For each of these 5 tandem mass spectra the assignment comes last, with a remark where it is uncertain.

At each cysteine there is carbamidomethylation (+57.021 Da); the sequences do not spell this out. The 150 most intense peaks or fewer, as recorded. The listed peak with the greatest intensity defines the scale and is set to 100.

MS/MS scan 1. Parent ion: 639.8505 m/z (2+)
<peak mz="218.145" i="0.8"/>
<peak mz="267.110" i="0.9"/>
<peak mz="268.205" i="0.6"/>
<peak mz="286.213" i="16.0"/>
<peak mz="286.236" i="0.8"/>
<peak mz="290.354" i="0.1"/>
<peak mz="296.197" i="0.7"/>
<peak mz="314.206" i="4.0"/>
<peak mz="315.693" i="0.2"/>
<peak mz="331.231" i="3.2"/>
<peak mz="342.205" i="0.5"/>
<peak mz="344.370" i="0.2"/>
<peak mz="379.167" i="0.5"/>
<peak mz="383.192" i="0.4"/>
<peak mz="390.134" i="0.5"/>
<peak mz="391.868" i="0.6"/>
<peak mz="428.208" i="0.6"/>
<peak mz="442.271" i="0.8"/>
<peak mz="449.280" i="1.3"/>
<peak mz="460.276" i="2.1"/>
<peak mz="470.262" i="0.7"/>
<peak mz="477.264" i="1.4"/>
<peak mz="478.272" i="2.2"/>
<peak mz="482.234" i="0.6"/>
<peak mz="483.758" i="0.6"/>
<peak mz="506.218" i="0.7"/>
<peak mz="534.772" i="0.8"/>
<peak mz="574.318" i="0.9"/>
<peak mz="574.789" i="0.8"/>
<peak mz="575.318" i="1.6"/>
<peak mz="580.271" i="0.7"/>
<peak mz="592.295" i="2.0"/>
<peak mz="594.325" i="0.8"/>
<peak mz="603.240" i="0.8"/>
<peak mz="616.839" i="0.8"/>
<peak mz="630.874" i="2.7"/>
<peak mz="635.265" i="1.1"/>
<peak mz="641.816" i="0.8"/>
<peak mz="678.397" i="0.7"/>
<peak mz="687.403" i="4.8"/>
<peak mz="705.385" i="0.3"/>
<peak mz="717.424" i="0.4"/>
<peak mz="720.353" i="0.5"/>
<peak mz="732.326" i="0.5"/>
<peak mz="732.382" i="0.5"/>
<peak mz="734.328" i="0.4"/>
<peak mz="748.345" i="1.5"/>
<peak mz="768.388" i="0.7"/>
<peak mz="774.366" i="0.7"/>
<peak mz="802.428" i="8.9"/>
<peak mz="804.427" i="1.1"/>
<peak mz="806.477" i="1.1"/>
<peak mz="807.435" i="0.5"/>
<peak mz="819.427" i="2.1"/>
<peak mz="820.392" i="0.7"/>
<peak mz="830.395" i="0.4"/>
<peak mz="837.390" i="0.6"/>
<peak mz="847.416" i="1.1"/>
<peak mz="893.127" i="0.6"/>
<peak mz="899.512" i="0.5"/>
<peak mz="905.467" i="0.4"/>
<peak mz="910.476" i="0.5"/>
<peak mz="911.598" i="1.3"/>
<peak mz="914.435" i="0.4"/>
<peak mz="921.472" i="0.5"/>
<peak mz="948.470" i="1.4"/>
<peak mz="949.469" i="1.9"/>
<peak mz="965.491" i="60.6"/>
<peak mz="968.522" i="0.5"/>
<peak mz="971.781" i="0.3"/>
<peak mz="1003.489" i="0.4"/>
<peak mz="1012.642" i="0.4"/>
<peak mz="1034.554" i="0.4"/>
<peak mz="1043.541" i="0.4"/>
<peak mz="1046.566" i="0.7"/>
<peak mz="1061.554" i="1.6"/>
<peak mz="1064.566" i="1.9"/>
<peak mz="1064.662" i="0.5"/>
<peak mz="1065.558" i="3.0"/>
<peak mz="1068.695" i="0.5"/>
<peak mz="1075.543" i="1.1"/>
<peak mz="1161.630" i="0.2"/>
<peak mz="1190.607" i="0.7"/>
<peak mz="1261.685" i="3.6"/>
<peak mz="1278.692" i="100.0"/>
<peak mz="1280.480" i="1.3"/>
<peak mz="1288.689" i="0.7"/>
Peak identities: [(331.231, "y3 +IAK"), (460.276, "y4 +E"), (574.318, "y5 +N"), (687.403, "y6 +L"), (802.428, "y7 +D"), (965.491, "y8 +Y"), (1064.566, "y9 +V"), (314.206, "b2 +K(hib)V"), (477.264, "b3 +Y"), (592.295, "b4 +D"), (705.385, "b5 +L"), (819.427, "b6 +N"), (948.470, "b7 +E"), (1061.554, "b8 +I"), (442.271, "y4-H2O"), (1046.566, "y9-H2O"), (296.197, "b2-H2O"), (1043.541, "b8-H2O"), (286.213, "a2"), (449.280, "a3"), (1278.692, "parent"), (470.262, "int(LNEI)")]
First choice: K(hib)VYDLNEIAK
Confidence: fairly high, 90%

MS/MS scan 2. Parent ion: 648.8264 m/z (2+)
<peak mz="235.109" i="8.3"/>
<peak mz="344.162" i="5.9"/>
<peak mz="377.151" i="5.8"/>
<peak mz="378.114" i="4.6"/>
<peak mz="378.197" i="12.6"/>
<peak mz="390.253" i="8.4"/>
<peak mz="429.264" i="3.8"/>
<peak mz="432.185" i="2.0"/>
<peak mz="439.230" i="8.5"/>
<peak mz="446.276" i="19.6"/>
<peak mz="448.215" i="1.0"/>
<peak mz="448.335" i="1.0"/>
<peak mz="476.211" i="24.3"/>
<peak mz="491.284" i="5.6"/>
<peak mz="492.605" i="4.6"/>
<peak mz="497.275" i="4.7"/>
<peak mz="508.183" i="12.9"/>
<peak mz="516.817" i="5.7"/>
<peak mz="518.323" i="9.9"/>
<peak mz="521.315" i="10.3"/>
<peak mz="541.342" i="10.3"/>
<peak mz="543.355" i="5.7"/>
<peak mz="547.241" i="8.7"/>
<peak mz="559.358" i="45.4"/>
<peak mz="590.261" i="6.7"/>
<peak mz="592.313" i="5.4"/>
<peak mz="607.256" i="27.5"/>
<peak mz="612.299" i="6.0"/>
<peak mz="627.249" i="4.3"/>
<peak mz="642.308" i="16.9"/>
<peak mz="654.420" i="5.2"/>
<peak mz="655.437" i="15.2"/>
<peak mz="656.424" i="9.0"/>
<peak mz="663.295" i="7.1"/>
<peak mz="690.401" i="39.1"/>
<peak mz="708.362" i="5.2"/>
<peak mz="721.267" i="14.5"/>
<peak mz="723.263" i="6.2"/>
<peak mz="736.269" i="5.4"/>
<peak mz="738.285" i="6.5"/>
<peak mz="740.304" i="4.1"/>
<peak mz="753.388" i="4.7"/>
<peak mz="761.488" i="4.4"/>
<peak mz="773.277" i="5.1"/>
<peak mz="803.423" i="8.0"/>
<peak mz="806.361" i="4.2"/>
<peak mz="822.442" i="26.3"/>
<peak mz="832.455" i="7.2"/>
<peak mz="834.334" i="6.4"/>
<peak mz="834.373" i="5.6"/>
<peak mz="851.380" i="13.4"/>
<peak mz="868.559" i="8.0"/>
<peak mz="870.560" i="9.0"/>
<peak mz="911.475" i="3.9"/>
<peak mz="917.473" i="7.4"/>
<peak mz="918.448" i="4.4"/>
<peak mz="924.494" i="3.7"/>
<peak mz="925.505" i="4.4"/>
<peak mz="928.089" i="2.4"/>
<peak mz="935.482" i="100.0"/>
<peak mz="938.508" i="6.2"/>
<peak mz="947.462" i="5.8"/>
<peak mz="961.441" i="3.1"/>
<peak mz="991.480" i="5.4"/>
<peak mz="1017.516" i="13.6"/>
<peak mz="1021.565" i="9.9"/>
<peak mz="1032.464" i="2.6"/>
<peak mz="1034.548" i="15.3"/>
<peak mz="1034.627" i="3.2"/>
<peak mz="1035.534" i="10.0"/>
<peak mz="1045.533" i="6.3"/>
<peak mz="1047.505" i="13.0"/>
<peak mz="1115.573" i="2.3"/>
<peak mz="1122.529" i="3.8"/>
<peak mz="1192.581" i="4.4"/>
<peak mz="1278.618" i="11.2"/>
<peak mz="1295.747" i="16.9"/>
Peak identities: [(446.276, "y3 +GK(hib)R"), (559.358, "y4 +L"), (690.401, "y5 +M"), (935.482, "y7 +NM"), (1034.548, "y8 +V"), (476.211, "b4"), (607.256, "b5 +M"), (738.285, "b6 +M"), (851.380, "b7 +L"), (1122.529, "b9 +GK(hib)"), (918.448, "y7-NH3"), (1017.516, "y8-NH3"), (344.162, "b3-H2O"), (721.267, "b6-NH3"), (235.109, "a2")]
First choice: DFVNMMLGK(hib)R
Confidence: fairly high, 90%

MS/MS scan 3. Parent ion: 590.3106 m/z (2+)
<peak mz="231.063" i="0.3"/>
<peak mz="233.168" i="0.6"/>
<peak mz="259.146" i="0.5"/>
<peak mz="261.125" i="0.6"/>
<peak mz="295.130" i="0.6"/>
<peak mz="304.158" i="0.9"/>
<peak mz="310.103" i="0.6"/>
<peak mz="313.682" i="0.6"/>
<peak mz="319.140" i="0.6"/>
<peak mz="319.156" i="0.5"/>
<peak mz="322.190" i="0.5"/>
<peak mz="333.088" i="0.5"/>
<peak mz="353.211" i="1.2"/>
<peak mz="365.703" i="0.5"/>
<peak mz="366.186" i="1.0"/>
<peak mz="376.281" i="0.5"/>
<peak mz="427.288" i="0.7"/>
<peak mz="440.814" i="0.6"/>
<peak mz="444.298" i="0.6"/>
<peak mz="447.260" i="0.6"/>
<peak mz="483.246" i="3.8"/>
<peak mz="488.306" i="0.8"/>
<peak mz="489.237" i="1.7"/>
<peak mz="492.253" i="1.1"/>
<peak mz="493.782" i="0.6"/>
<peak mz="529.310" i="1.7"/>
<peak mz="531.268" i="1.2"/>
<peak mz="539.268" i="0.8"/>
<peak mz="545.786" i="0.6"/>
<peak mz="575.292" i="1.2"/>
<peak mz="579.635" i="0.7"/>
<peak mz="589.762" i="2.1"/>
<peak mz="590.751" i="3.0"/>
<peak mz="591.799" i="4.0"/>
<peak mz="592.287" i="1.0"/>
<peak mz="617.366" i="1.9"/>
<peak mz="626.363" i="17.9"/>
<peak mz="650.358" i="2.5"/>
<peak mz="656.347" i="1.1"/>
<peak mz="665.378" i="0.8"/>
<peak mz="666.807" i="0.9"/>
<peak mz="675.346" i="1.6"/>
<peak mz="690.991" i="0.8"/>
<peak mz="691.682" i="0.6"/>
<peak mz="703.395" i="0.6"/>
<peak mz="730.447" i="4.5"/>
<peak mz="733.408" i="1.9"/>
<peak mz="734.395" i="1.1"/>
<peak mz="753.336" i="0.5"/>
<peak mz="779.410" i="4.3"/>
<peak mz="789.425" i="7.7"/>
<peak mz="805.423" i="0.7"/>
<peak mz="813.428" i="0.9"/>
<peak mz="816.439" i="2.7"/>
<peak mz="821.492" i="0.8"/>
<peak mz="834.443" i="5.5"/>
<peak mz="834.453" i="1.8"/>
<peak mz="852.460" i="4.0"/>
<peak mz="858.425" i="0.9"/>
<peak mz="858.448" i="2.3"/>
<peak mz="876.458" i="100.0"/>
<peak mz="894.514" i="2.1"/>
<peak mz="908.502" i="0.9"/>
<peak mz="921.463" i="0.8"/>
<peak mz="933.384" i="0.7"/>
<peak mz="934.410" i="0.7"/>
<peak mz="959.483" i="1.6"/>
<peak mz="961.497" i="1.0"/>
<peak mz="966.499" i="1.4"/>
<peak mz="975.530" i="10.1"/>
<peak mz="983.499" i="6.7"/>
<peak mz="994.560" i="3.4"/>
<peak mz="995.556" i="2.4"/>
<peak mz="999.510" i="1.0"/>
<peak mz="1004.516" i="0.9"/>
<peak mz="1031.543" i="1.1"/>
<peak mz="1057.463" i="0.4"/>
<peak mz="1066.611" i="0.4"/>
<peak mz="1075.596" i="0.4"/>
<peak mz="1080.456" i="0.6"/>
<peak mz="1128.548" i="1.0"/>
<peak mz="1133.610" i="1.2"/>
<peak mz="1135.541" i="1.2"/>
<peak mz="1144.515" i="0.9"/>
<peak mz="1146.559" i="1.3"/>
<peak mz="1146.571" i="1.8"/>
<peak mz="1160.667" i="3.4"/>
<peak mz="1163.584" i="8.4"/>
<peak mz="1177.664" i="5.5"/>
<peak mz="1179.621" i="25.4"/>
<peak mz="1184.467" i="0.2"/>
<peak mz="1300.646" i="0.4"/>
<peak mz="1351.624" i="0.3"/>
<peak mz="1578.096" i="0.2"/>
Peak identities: [(322.190, "y2 +FR"), (650.358, "y4 +K(hib)N"), (779.410, "y5 +E"), (876.458, "y6 +P"), (975.530, "y7 +V"), (858.448, "b7"), (1179.621, "parent")]
First choice: GFVPEK(hib)NFR
Confidence: medium, 75%
Alternatives: something unlisted - very low, 25%

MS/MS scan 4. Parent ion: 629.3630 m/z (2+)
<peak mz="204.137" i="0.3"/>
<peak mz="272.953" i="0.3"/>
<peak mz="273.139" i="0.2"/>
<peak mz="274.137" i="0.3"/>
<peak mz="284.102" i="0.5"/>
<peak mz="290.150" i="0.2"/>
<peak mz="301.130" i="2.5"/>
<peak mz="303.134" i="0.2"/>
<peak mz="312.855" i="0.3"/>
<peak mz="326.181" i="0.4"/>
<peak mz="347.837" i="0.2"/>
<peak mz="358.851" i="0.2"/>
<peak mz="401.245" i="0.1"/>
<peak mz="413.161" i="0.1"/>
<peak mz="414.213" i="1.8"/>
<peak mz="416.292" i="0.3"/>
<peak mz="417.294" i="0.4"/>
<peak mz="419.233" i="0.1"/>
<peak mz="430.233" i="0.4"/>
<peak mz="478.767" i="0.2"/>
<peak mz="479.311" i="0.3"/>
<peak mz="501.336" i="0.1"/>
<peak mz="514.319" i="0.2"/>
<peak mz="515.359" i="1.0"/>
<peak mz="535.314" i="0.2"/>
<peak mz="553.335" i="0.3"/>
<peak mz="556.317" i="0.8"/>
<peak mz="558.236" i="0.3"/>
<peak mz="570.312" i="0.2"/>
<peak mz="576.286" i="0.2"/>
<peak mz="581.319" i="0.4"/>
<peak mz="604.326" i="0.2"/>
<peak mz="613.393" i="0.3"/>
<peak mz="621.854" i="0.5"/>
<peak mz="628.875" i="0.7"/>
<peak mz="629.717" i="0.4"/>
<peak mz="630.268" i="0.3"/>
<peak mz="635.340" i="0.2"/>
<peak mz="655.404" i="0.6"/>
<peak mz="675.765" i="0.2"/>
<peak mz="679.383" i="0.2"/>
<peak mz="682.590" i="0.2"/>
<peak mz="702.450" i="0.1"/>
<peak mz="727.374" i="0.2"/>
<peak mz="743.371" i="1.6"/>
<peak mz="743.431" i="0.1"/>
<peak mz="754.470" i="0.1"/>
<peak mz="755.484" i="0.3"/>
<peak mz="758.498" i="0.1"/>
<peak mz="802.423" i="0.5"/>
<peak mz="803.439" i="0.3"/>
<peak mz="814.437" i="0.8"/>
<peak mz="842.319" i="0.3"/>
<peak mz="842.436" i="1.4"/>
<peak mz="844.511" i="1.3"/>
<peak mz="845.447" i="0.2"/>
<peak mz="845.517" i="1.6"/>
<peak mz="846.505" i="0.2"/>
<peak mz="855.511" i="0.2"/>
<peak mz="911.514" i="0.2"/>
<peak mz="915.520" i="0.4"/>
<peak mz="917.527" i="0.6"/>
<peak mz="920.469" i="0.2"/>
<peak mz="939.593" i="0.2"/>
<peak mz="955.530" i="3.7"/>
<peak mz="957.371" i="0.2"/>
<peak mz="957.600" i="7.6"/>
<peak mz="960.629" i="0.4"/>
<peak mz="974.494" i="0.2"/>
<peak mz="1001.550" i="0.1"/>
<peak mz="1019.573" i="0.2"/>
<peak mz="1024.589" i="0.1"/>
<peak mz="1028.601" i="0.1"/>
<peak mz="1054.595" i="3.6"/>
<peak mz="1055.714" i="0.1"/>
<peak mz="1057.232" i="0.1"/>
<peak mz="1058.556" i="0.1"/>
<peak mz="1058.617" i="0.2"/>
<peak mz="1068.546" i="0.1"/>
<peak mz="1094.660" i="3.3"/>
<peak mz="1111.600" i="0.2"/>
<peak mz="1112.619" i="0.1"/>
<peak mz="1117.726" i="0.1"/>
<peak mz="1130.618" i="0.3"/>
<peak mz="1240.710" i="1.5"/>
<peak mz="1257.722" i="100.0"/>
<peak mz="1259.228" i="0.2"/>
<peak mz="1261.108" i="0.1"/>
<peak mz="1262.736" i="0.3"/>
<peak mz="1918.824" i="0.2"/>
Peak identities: [(204.137, "y2 +GK"), (416.292, "y4 +IV"), (515.359, "y5 +V"), (844.511, "y7 +K(hib)D"), (957.600, "y8 +L"), (479.311, "y8++"), (1094.660, "y9 +H"), (301.130, "b2 +YH"), (414.213, "b3 +L"), (743.371, "b5 +K(hib)D"), (842.436, "b6 +V"), (955.530, "b7 +I"), (1054.595, "b8 +V"), (1111.600, "b9 +G"), (556.317, "b9++"), (939.593, "y8-H2O"), (273.139, "a2"), (1257.722, "parent")]
First choice: YHLK(hib)DVIVGK
Confidence: fairly high, 90%

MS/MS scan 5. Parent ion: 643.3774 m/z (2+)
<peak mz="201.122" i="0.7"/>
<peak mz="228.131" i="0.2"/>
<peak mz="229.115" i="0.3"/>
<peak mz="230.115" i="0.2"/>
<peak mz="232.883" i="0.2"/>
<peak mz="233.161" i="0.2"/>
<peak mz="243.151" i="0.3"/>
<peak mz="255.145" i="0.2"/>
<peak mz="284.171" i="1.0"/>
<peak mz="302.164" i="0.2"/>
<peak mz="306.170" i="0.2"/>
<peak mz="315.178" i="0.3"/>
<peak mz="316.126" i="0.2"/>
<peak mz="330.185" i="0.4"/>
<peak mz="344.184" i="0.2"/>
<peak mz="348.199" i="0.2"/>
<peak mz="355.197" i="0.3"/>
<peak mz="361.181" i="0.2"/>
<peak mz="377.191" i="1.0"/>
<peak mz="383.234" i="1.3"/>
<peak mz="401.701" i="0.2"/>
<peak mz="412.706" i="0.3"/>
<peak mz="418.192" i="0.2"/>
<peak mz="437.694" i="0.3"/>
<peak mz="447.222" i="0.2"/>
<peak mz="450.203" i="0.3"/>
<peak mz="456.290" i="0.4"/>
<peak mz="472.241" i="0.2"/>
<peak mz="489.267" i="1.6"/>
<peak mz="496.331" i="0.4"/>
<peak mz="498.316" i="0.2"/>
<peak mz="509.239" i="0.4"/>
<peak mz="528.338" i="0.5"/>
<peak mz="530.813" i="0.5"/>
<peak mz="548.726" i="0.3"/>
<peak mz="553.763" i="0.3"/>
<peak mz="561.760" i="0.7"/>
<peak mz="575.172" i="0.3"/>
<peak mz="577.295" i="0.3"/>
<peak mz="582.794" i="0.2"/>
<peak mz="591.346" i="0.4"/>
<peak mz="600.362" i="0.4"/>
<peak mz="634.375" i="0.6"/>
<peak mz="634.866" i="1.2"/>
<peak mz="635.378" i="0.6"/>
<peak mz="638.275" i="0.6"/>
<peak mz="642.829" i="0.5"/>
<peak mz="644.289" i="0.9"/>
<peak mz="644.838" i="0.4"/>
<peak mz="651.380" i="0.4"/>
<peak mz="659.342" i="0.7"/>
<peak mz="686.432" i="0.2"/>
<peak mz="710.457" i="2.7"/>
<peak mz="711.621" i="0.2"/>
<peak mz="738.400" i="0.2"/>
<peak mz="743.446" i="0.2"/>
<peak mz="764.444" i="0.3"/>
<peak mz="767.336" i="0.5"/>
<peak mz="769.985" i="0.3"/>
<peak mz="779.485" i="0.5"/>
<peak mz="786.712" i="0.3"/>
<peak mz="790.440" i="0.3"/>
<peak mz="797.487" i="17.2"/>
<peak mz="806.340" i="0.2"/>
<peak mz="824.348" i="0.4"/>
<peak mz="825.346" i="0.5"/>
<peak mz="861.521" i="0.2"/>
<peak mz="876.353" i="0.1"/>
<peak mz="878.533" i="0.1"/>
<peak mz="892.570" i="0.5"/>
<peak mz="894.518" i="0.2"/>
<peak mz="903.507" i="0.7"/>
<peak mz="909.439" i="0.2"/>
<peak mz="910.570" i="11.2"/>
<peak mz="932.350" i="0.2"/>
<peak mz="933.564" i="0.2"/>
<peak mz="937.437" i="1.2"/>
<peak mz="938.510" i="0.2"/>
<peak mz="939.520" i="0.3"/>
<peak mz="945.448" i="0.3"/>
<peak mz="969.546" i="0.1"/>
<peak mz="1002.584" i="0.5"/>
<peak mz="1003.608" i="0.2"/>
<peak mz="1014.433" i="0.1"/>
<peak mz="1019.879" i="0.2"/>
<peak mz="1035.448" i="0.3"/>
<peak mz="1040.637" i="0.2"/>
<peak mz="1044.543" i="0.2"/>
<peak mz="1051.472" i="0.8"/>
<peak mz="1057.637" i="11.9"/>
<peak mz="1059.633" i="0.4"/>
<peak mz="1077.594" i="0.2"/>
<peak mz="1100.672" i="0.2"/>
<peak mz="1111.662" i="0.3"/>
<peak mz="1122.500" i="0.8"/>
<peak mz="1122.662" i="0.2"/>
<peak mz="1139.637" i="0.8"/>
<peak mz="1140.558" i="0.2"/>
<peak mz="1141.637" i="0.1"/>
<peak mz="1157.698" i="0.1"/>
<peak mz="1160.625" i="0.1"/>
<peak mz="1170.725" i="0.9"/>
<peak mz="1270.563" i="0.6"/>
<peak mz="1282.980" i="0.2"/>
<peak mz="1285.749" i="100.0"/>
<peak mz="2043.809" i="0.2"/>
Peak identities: [(284.171, "y2 +HK"), (383.234, "y3 +V"), (710.457, "y5 +K(hib)I"), (797.487, "y6 +S"), (910.570, "y7 +I"), (1057.637, "y8 +F"), (1170.725, "y9 +L"), (229.115, "b2 +DL"), (489.267, "b4 +FI"), (790.440, "b6 +SK(hib)"), (903.507, "b7 +I"), (1002.584, "b8 +V"), (1139.637, "b9 +H"), (201.122, "a2"), (634.375, "parent-H2O++"), (634.866, "parent-NH3++"), (1285.749, "parent"), (528.338, "int(ISK(hib)I)")]
First choice: DLFISK(hib)IVHK
Confidence: fairly high, 85%
Alternatives: something unlisted - very low, 15%

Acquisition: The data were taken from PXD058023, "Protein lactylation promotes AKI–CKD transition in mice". Species of origin: Mus musculus. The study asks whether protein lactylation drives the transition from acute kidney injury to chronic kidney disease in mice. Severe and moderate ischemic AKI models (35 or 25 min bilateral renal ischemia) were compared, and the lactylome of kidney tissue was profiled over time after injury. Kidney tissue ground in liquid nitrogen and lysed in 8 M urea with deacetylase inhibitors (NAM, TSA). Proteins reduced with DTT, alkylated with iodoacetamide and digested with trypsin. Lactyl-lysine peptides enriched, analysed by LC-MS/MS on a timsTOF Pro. Proteins were subjected to digestion with trypsin. Spectra from timsTOF Pro. Peaks come from MaxQuant's processed lists, in which most multiply charged fragments are given as 1+.